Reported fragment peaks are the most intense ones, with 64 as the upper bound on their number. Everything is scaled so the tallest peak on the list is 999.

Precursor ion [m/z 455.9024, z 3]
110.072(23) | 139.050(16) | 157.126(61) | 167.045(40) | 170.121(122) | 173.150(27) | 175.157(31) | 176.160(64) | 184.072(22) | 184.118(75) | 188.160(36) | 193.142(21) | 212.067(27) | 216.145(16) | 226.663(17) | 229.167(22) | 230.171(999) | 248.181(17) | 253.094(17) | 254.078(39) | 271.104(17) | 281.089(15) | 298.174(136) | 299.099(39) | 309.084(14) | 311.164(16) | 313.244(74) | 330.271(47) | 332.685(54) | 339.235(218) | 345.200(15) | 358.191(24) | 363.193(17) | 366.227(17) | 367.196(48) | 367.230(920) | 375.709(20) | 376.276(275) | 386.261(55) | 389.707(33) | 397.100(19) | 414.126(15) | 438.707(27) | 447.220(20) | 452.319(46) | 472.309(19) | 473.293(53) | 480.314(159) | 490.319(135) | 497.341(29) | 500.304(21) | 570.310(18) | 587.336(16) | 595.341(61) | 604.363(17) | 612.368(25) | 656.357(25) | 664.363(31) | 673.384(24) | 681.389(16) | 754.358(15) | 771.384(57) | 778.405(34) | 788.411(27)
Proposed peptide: (+229.16)-HIDS(+79.97)NNK(+229.16) [0.99]
Chemical formula: C49[13C]8H95N14[15N]2O20P
Calculated monoisotopic mass: 1364.6855 Da
Intensity explained: 72%
Bond coverage: 6 of 6
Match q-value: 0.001
Species: Plasmodium falciparum
Observed mass: 1364.685 Da
Order taken from the database: none
Marked peaks:
m/z 110.072: imm(H)
m/z 184.118: b1²⁺
m/z 230.171: intact tag
m/z 298.174: b3²⁺
m/z 332.685: b4-H3PO4²⁺
m/z 339.235: a1
m/z 367.230: b1
m/z 376.276: y1
m/z 389.707: b5-H3PO4²⁺
m/z 452.319: a2
m/z 472.309: y2-H2O
m/z 473.293: y2-NH3
m/z 480.314: b2
m/z 490.319: y2
m/z 587.336: y3-NH3
m/z 595.341: b3
m/z 604.363: y3
m/z 664.363: b4-H3PO4
m/z 673.384: y4-H3PO4
m/z 778.405: b5-H3PO4
m/z 788.411: y5-H3PO4

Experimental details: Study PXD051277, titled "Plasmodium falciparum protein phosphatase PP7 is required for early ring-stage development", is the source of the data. Organism of origin: Plasmodium falciparum 3D7. Sample conditions: strain: 3D7 DiCre PP7-HA:loxP; material: schizonts (saponin-lysed parasite pellet); medium: RPMI 1640 with Albumax II in human erythrocytes; extract: SMOAC phosphopeptide enrichment, basic reversed-phase fractionation; tmt channels: vehicle (DMSO) vs rapamycin-induced PP7 disruption, 5 each; fraction: fraction 4. Protease used: trypsin. Instrument: Orbitrap Eclipse, HCD.